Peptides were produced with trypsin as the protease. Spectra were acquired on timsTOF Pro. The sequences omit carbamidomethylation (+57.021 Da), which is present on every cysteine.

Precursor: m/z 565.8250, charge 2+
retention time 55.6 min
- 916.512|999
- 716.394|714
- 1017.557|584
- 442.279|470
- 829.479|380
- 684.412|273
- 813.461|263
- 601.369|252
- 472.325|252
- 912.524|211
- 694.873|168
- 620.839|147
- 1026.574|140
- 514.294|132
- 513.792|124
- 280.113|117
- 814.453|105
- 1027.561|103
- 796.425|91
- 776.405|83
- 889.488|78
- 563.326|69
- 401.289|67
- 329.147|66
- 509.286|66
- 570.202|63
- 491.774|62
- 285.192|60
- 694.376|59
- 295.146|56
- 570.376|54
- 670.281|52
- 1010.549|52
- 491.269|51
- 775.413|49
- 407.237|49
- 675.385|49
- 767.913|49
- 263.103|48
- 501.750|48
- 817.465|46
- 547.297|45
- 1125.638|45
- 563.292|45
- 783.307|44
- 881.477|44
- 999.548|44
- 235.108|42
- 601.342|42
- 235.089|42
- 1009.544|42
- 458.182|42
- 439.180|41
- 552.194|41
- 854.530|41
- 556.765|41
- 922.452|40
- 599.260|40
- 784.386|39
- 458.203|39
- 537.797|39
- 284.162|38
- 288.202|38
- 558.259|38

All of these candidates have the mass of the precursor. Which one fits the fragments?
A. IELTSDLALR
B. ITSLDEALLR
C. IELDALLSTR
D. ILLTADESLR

It is B, ITSLDEALLR.

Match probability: 0.99
Peak identities: 284.162: b3-H2O; 288.202: y2; 401.289: y3; 472.325: y4; 509.286: y9^2; 601.369: y5; 716.394: y6; 829.479: y7; 916.512: y8; 999.548: y9-H2O; 1017.557: y9
Likely interfering peptide: CFFDVNVEDKPLGR, charge 3, m/z 565.95; its peaks: 442.279: y4; 570.202: b4; 570.376: y5; 1027.561: y9